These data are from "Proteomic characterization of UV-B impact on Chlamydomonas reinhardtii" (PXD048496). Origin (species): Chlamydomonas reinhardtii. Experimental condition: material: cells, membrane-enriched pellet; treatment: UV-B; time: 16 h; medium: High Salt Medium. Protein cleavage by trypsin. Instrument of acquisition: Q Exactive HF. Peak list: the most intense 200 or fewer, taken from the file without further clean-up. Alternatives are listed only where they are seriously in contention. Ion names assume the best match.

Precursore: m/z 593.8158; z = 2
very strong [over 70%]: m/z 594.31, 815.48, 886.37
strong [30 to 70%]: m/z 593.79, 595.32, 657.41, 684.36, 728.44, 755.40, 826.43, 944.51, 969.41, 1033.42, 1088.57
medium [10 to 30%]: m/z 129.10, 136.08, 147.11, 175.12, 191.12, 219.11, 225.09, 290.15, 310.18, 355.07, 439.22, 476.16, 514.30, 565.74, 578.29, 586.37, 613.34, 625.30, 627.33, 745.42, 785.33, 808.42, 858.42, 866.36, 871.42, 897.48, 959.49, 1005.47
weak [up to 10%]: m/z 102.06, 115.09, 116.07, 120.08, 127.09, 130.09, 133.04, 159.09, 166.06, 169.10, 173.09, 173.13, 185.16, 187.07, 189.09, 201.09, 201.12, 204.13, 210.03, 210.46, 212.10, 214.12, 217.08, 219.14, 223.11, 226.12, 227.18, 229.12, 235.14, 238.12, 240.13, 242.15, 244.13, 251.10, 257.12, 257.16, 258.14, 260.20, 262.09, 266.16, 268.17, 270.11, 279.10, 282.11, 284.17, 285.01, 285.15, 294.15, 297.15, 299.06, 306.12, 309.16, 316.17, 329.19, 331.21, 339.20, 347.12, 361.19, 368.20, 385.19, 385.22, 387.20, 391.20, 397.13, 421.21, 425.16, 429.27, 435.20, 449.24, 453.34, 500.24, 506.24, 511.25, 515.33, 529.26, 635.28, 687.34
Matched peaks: y1 at 147.11, y2 at 284.17, y3 at 385.22, y4 at 500.24, y5 at 613.34, y6 at 684.36, y7 at 755.40, y8 at 826.43, y9 at 897.48, y9^2 at 449.24, b2 at 219.11, b3 at 290.15, b4 at 361.19, y1-18 at 129.10, y1-17 at 130.09, y3-17 at 368.20, y8-18 at 808.42, a2 at 191.12, int AAA at 214.12, int AAAA at 285.15, immonium F at 120.08
Candidate peptides: {"AFAAAAALDTHK": "99%"}
Modified residues: none; Calculated mass: 1185.6142 Da; Explained intensity: 20%; Backbone bonds with an ion: 10 of 11; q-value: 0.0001; Protein's organism: Chlamydomonas reinhardtii; Order taken from the database: A1-F2
Probable co-eluting peptide: GPM[Oxidation]TC[Carbamidomethyl]WEYK (2+, m/z 594.25): y2 at 310.18, y3 at 439.22, y4 at 625.30, y5 at 785.33, y6 at 886.37, y7 at 1033.42